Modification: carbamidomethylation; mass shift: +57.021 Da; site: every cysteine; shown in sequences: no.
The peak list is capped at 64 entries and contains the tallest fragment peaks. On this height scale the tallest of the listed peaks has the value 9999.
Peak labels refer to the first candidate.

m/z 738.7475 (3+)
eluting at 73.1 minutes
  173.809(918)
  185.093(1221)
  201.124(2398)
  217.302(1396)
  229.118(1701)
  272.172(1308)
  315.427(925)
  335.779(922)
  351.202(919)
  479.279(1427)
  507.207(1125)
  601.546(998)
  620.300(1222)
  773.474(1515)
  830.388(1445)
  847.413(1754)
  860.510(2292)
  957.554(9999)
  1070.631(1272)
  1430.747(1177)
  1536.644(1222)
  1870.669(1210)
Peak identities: y_2 +PR (272.17), y_6 (773.47), y_7 +S (860.51), y_8 +P (957.55), y_8++ (479.28), y_9 +L (1070.63), b_2 +DL (229.12), b_4 +YD (507.21), b_5 +I (620.30), b_7 +NI (847.41), b_7-NH3 (830.39), a_2 (201.12), internal PS (185.09)
Candidate peptides:
1. DLYDINIPTVLPSFIQLPR - 0.99
Modifications: none | Mass error: +5.0 ppm | Bonds covered: 9 of 18 | Protein match: Apolipophorins (Q9U943) | Protein positions: 2755-2773 | Neutral mass: 2213.221 Da

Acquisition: Recorded for this sample: material: dried whole insect powder. Digestion of the proteins employed trypsin. Instrument of acquisition: Q Exactive HF.